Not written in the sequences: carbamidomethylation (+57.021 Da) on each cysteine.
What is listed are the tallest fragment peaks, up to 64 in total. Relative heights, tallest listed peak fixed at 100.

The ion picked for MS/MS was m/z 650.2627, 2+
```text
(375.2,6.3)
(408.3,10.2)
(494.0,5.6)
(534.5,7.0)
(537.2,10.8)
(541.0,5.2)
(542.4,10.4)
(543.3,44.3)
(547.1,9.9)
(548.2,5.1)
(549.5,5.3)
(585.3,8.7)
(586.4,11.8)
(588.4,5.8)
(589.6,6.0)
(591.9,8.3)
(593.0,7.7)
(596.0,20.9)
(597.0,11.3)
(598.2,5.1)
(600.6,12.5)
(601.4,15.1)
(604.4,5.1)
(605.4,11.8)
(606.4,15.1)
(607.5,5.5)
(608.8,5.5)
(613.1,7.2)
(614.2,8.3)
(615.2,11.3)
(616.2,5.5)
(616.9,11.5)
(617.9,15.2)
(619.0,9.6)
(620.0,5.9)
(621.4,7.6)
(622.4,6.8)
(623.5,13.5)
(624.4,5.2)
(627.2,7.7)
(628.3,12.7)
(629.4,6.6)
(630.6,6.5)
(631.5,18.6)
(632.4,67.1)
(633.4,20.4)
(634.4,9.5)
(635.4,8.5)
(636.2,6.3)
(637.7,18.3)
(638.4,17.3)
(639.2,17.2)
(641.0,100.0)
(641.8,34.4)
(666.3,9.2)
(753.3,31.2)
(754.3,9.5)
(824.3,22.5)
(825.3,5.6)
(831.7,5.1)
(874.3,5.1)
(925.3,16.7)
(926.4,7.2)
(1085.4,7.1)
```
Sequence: VDCTASEETCK
How sure: near certain
Modified residues: only the fixed ones | Matched intensity: 35% | Bond coverage: 7 of 10 | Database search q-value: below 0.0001
Ion assignments: 375.2 is b3 | 408.3 is y3 | 537.2 is y4 | 543.3 is y9++ | 547.1 is b5 | 641.0 is parent-H2O++ | 666.3 is y5 | 753.3 is y6 | 754.3 is y6 13C | 824.3 is y7 | 825.3 is y7 13C | 874.3 is b8-H2O | 925.3 is y8 | 926.4 is y8 13C | 1085.4 is y9

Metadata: The sample is from Magallana gigas. Conditions of this sample: material: gill mitochondria; extract: phosphoprotein-enriched mitochondrial proteins. Peptides were produced with trypsin as the protease. Fragments were measured at unit resolution, so match them within 0.5 m/z.